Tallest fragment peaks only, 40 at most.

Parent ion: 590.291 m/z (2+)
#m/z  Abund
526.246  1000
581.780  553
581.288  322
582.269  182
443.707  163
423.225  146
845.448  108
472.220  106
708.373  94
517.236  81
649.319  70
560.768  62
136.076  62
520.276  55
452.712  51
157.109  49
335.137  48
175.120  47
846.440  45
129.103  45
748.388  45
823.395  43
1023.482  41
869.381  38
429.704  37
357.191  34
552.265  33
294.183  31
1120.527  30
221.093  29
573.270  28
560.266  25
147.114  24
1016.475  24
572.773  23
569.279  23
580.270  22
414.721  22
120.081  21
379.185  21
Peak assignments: {"147.114": "y1 +K", "294.183": "y2 +F", "423.225": "y3 +E", "552.265": "y4 +E", "708.373": "y5 +R", "823.395": "y6 +D", "1023.482": "y8 +AE", "357.191": "b3 +RAE", "472.220": "b4 +D", "379.185": "b6^2 +RE", "443.707": "b7^2 +E", "517.236": "b8^2 +F", "129.103": "y1-H2O", "869.381": "b7-NH3", "581.288": "precursor-H2O^2", "581.780": "precursor-NH3^2", "120.081": "imm(F)"}
Best candidate: RAEDREEFK
Confidence: 0.90
Modified residues: none | Intensity explained: 46% | Neutral mass: 1178.567 Da

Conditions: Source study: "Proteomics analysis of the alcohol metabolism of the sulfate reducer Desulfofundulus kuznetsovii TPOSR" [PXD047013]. Species sampled: Desulfofundulus sp. TPOSR. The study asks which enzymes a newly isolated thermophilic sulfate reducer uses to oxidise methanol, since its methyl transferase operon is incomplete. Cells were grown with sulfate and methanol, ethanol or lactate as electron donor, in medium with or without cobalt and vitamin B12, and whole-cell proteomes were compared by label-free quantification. Sample conditions: strain: TPOSR (DSM 110707); genome: GCF_011393055.1; material: cells; treatment: lactate (20 mM) as electron donor; time: mid-exponential phase. Proteins were cut into peptides with trypsin. Instrument used: Orbitrap Exploris 480. Fragmentation used: HCD.